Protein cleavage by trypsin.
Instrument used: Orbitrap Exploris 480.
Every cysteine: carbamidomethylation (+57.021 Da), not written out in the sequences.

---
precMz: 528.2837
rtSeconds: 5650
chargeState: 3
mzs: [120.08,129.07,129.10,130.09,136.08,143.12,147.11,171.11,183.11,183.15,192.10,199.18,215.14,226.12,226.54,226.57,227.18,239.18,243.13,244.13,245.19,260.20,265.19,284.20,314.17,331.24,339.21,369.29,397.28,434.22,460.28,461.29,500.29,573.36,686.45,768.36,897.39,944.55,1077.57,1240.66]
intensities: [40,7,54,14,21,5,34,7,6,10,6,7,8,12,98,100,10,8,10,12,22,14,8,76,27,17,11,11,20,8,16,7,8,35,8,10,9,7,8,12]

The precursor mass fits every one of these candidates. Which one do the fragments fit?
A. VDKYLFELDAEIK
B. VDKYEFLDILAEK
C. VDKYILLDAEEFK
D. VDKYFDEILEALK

D, i.e. VDKYFDEILEALK.

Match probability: 99%
Annotated peaks:
| m/z | ion |
|---|---|
| 129.10 | y1-H2O |
| 120.08 | Imm-F |
| 573.36 | y5 |
| 147.11 | y1 |
| 314.17 | int. LEA |
| 136.08 | Imm-Y |
| 331.24 | y3 |
| 460.28 | y4 |
| 260.20 | y2 |
| 130.09 | y1-NH3 |
| 1240.66 | y10 |
| 768.36 | b6 |
| 897.39 | b7 |
| 1077.57 | y9 |
| 686.45 | y6 |